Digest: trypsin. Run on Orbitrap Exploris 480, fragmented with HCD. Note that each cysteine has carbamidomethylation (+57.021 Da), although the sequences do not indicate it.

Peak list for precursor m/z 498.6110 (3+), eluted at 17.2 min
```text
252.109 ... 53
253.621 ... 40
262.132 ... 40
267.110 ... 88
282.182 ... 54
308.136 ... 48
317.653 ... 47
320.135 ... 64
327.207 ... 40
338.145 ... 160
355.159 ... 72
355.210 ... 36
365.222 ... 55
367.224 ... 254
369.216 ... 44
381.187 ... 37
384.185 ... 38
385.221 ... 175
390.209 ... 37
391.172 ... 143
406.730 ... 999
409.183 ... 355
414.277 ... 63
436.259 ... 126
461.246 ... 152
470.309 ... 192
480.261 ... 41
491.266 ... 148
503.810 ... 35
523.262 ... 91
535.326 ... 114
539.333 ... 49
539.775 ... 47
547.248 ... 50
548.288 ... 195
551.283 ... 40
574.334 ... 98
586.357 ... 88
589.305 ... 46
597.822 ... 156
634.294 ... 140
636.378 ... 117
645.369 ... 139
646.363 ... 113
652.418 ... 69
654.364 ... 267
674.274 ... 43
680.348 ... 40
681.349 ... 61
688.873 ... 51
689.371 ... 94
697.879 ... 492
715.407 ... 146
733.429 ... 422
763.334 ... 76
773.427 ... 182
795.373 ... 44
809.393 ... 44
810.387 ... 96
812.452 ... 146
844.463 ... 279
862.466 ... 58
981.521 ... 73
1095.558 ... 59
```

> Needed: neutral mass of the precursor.
With 1.00728 as the proton mass, (m/z − 1.00728) × 3 = 1492.811 Da.

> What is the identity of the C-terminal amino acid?
The residue is arginine (R).

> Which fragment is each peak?
697.879 -> y13(2+) | 844.463 -> y8 | 654.364 -> y12(2+) | 548.288 -> y10(2+) | 773.427 -> y7 | 597.822 -> y11(2+) | 461.246 -> y4 | 491.266 -> y9(2+) | 645.369 -> y6 | 574.334 -> y5 | 689.371 -> y13-NH3(2+) | 981.521 -> y9 | 1095.558 -> y10 | 282.182 -> b3-H2O | 688.873 -> y13-H2O(2+) | 539.775 -> y10-NH3(2+) | 589.305 -> y11-NH3(2+) | 390.209 -> y3

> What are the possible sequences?
VSLVNHAQAIAQSR
Reliability: confident, 99%
Probably mixed in: EHAAPQEPTVAFAK [z=3] - 267.110 -> b2 | 338.145 -> b3 | 409.183 -> b4 | 436.259 -> y4 | 535.326 -> y5 | 634.294 -> b6 | 733.429 -> y7 | 763.334 -> b7 | 862.466 -> y8